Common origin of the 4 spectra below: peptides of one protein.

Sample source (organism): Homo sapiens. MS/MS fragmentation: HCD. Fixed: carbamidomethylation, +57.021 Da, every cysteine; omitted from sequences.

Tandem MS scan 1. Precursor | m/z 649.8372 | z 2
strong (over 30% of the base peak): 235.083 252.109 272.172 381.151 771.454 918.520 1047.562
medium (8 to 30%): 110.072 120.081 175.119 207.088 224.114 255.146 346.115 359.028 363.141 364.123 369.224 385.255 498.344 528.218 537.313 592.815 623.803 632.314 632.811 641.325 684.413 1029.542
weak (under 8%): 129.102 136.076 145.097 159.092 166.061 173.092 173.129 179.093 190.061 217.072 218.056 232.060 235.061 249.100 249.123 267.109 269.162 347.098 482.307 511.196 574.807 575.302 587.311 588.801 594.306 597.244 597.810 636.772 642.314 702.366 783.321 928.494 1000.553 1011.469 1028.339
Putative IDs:
  NHEFSWLIPR (confidence 0.99)
Peak annotations: 110.072 = imm. H; 120.081 = imm. F; 159.092 = imm. W; 175.119 = y1; 224.114 = a2; 235.083 = b2-NH3; 249.100 = internal HE-H2O; 252.109 = b2; 255.146 = y2-NH3; 267.109 = internal HE; 272.172 = y2; 363.141 = b3-H2O; 364.123 = b3-NH3; 381.151 = b3; 385.255 = y3; 498.344 = y4; 511.196 = b4-NH3; 528.218 = b4; 592.815 = y9(2+); 597.244 = b5-H2O; 641.325 = p-NH3(2+); 684.413 = y5; 771.454 = y6; 783.321 = b6-H2O; 918.520 = y7; 1029.542 = y8-H2O; 1047.562 = y8

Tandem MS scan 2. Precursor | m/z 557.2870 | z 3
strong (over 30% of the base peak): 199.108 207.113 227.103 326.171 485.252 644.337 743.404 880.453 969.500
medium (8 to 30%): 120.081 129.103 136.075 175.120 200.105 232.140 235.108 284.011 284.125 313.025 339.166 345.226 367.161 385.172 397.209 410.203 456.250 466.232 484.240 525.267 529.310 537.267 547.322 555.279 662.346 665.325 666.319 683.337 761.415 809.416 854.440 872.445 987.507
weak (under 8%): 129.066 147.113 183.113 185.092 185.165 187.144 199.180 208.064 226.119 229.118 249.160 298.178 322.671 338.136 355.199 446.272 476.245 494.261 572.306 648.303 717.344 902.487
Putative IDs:
  TGPEVAQPEVDTTLGR (confidence 0.99)
Peak annotations: 175.120 = y1; 199.108 = internal PE-CO; 200.105 = internal AQ; 226.119 = internal QP; 227.103 = internal PE; 229.118 = internal EV; 232.140 = y2; 284.125 = internal GPE; 322.671 = y6-H2O(2+); 326.171 = internal PEV; 345.226 = y3; 367.161 = b4-H2O; 385.172 = b4; 397.209 = internal PEVA; 446.272 = y4; 466.232 = b5-H2O; 484.240 = b5; 485.252 = y9-H2O(2+); 494.261 = y9(2+); 525.267 = internal PEVAQ; 529.310 = y5-H2O; 537.267 = b6-H2O; 547.322 = y5; 555.279 = b6; 644.337 = y6-H2O; 662.346 = y6; 665.325 = b7-H2O; 683.337 = b7; 743.404 = y7-H2O; 761.415 = y7; 872.445 = y8-H2O; 969.500 = y9-H2O; 987.507 = y9

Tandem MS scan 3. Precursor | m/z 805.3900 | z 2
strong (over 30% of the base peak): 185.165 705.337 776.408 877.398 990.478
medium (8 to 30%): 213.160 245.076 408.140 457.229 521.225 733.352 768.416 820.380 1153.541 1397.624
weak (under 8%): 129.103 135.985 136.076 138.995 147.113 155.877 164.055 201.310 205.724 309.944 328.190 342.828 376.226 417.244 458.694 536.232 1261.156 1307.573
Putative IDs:
  VIDEYLGSNSDAQAK (confidence 0.99)
Peak annotations: 129.103 = y1-H2O; 136.076 = imm. Y; 147.113 = y1; 185.165 = a2; 213.160 = b2; 245.076 = internal DE; 328.190 = b3; 408.140 = internal DEY; 417.244 = y4; 457.229 = b4; 521.225 = internal IDEY; 733.352 = y7; 820.380 = y8; 877.398 = y9; 990.478 = y10; 1153.541 = y11; 1397.624 = y13

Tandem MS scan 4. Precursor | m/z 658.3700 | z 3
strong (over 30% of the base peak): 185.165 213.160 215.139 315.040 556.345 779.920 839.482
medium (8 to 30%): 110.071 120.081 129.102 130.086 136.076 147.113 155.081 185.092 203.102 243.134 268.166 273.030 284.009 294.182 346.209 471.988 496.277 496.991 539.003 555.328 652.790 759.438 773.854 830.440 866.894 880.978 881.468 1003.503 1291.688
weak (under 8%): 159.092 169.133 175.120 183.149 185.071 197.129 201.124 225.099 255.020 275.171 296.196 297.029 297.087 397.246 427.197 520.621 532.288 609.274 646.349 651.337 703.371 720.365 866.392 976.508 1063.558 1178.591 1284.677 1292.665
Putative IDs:
  VITTPGIIDSHPWPLAQK (confidence 0.99)
Peak annotations: 110.071 = imm. H; 129.102 = y1-H2O; 130.086 = y1-NH3; 147.113 = y1; 155.081 = internal PG; 159.092 = imm. W; 185.092 = internal TT-H2O; 185.165 = a2; 197.129 = internal IT-H2O; 203.102 = internal TT; 213.160 = b2; 215.139 = internal IT; 225.099 = internal SH; 268.166 = internal PGI; 275.171 = y2; 296.196 = b3-H2O; 346.209 = y3; 397.246 = b4-H2O; 496.277 = internal PGIID; 532.288 = y9(2+); 556.345 = y5; 646.349 = y11(2+); 779.920 = y14(2+); 830.440 = y15(2+); 839.482 = y7; 880.978 = y16(2+); 1063.558 = y9; 1178.591 = y10; 1291.688 = y11

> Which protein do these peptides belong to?
Carboxylesterase 3 (CES3, Q6UWW8).

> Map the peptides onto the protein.
TGPEVAQPEVDTTLGR (27-42), VITTPGIIDSHPWPLAQK (257-274), NHEFSWLIPR (345-354), VIDEYLGSNSDAQAK (391-405).

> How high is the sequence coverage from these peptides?
59 of its 571 residues (10%).